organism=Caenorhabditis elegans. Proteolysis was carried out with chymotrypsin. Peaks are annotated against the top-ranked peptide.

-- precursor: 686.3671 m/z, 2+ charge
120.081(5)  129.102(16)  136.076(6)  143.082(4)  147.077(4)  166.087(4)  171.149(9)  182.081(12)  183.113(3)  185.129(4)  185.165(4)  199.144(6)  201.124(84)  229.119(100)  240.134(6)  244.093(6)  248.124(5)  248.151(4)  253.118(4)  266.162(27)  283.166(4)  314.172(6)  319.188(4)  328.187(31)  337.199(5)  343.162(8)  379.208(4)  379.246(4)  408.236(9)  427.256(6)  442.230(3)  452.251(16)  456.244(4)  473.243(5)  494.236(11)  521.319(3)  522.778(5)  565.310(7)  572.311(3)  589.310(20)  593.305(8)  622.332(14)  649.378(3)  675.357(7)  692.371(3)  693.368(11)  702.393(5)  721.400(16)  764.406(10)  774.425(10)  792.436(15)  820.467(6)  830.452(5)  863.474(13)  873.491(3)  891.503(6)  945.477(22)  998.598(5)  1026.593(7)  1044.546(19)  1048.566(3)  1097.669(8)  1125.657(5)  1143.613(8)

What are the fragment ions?
182.08 y1; 253.12 y2; 452.25 y4; 589.31 y5; 702.39 y6; 830.45 y7; 945.48 y8; 473.24 y8(2+); 1044.55 y9; 522.78 y9(2+); 1143.61 y10; 572.31 y10(2+); 229.12 b2; 328.19 b3; 427.26 b4; 201.12 a2; 143.08 internal AA; 171.15 internal VV-CO; 199.14 internal VV; 244.09 internal DQ; 266.16 internal HK; 314.17 internal VVD; 337.20 internal HKA; 343.16 internal VDQ; 379.21 internal QIH; 379.25 internal IHK; 408.24 internal HKAA; 442.23 internal VVDQ; 456.24 internal VDQI; 494.24 internal DQIH; 136.08 Y immonium

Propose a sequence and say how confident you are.
* DLVVDQIHKAAY | firm, 99%